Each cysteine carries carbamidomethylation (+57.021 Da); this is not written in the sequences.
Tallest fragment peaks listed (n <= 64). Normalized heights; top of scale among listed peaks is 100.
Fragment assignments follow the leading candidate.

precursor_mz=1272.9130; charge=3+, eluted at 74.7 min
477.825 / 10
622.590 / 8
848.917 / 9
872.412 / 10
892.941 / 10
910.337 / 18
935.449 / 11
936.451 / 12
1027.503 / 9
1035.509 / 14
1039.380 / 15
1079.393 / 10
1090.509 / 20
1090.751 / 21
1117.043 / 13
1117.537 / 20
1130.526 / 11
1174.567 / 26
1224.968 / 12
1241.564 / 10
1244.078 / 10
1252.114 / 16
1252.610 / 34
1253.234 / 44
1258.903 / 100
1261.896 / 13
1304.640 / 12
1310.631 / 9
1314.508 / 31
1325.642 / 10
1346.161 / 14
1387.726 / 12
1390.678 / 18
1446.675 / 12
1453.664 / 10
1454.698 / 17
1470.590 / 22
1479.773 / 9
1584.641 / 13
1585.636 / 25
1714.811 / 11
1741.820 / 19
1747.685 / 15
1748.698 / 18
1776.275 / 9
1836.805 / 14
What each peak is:
910.34,y7
1039.38,y8
1314.51,y10
1470.59,y12
1584.64,y13
1747.69,y14
935.45,b7
1387.73,b11
892.94,b14 2+
1035.51,b16 2+
1117.04,b17 2+
1252.11,b20 2+
1325.64,b21 2+
848.92,b13-NH3 2+
936.45,b7 isotope
1117.54,b17 2+ isotope
1252.61,b20 2+ isotope
1585.64,y13 isotope
1748.70,y14 isotope
Candidate: RHPYFYAPELLYYANK[Carbamyl]YNGVFQECCQAEDK (0.40)
Neutral mass: 3815.717 Da

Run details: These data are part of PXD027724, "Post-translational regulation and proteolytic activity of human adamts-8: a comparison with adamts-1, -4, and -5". The biological source of the sample is Homo sapiens. In vitro digests were reduced, alkylated and trypsin-digested in urea, then desalted on C18 Sep-Pak. Analysed by nano-LC C18 90-min gradient on an Orbitrap Fusion Lumos with data-dependent CID ion-trap MS/MS, label-free. Recorded for this sample: material: recombinant osteopontin in vitro digest; treatment: ADAMTS8 digestion. Enzyme used for proteolysis: trypsin. Data were collected with CID fragmentation on Orbitrap Fusion Lumos.